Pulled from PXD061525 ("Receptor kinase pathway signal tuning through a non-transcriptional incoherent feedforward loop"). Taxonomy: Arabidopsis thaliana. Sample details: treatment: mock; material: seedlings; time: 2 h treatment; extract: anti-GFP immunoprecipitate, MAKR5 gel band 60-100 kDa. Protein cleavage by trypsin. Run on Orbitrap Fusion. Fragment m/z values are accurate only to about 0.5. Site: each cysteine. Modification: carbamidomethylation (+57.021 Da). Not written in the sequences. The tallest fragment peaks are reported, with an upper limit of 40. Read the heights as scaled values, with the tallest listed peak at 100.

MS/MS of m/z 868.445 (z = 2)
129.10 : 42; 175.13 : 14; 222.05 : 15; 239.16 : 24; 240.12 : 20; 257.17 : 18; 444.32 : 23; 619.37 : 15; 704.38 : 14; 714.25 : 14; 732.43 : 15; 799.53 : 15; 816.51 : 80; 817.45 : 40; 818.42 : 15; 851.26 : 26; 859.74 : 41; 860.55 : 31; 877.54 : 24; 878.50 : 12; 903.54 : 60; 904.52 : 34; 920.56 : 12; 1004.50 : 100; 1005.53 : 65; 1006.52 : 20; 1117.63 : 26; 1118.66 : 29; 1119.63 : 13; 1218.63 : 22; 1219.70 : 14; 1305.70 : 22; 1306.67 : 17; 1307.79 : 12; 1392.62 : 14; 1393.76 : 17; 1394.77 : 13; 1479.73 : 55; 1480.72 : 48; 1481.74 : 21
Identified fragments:
175.13  y1 +R
444.32  y4 +PAT
816.51  y8
903.54  y9 +S
1004.50  y10 +T
1117.63  y11 +I
1218.63  y12 +T
1305.70  y13 +S
1392.62  y14 +S
1479.73  y15 +S
257.17  b2 +KQ
619.37  b6
732.43  b7 +I
920.56  b9 +TS
1118.66  b11 +PT
799.53  y8-NH3
239.16  b2-H2O
704.38  a7
859.74  precursor-H2O^2
817.45  y8 M+1
904.52  y9 M+1
1005.53  y10 M+1
1119.63  b11 M+1
1219.70  y12 M+1
1306.67  y13 M+1
1480.72  y15 M+1
Putative peptide: KQSSSTITSPTSSPATR
Assignment confidence: confident, 99%
Mods: none
Molecular formula: C70H122N22O29
Matched intensity: 75%
Source protein: Membrane-associated kinase regulator 5 (MAKR5, Q9FLX4)
Taxon: Arabidopsis thaliana